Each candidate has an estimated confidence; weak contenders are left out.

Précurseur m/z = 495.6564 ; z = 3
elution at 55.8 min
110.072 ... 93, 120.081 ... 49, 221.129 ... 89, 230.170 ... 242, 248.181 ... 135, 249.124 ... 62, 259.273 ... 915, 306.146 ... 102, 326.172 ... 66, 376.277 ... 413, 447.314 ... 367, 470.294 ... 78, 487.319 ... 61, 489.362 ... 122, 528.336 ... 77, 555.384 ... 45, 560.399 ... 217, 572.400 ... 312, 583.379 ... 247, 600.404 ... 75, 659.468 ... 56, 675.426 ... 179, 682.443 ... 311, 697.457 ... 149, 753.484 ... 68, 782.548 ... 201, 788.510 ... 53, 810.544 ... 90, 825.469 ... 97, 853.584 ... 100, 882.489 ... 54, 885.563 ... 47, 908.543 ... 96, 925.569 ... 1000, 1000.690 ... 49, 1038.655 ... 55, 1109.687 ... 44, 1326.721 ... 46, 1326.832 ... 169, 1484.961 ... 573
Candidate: [TMT6plex]-RTLPLDIAK[TMT6plex] (prob. 99%)
Modified residues: a TMT 6/10/11-plex tag on the N-terminus and a TMT 6/10/11-plex tag on K9; Elemental formula: C62[13C]8H123N15[15N]2O17; Calculated mass: 1483.9492 Da; Matched intensity: 59%; Backbone bonds with an ion: 7 of 8; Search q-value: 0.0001; Protein: Major intracellular serine protease (isp, P11018); Neutral mass: 1483.947 Da; Order taken from the database: R1-T2
Peak labels:
m/z 925.57: b6
m/z 1484.96: precursor
m/z 376.28: y1
m/z 447.31: y2
m/z 583.38: b3-NH3
m/z 230.17: tag ion
m/z 560.40: y3
m/z 782.55: a5
m/z 675.43: y4
m/z 697.46: b4
m/z 908.54: b6-NH3
m/z 810.54: b5
m/z 470.29: b2-NH3
m/z 600.40: b3
m/z 326.17: int(PLD)
m/z 487.32: b2
m/z 1038.66: b7
m/z 788.51: y5
m/z 885.56: y6
m/z 1109.69: b8

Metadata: Organism(s): Bacillus subtilis PY79. Recorded for this sample: strain: PY79; material: mature spores; extract: high pH reversed-phase peptide fraction; fraction: 6. The protein sample was treated with trypsin for digestion. The instrument used was Orbitrap Fusion.